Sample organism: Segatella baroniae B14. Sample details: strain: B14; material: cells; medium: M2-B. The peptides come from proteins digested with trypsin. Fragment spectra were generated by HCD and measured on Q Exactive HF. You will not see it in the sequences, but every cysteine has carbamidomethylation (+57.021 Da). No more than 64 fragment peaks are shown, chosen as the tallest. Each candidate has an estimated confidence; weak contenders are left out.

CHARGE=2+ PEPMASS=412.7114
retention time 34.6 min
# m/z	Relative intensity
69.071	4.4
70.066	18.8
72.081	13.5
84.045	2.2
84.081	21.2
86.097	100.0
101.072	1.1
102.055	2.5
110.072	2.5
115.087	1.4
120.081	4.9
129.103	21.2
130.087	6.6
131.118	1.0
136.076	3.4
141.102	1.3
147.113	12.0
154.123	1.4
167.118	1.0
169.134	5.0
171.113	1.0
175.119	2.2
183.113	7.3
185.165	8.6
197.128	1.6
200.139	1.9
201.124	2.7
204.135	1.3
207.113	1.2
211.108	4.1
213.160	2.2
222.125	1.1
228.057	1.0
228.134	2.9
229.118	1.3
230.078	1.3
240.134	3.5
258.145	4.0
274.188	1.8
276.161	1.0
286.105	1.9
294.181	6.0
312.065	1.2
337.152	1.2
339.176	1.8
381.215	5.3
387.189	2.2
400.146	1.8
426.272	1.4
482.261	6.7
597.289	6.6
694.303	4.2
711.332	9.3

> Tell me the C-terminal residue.
Lysine (K)

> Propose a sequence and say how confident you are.
* LNDTSFK: 0.99

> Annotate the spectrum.
147.11  y1
294.18  y2
381.22  y3
482.26  y4
597.29  y5
711.33  y6
228.13  b2
129.10  y1-H2O
130.09  y1-NH3
694.30  y6-NH3
211.11  b2-NH3
200.14  a2
230.08  int ND
84.08  K-NH3 immonium
86.10  L/I immonium
120.08  F immonium

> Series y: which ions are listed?
y1, y2, y3, y4, y5 and y6.

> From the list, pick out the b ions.
b2.

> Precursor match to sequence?
By calculation the m/z is 412.7111, which means an error of +0.8 ppm.

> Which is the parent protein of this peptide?
Uncharacterized protein (PBR_2663, D8DX40), residues 180 to 186.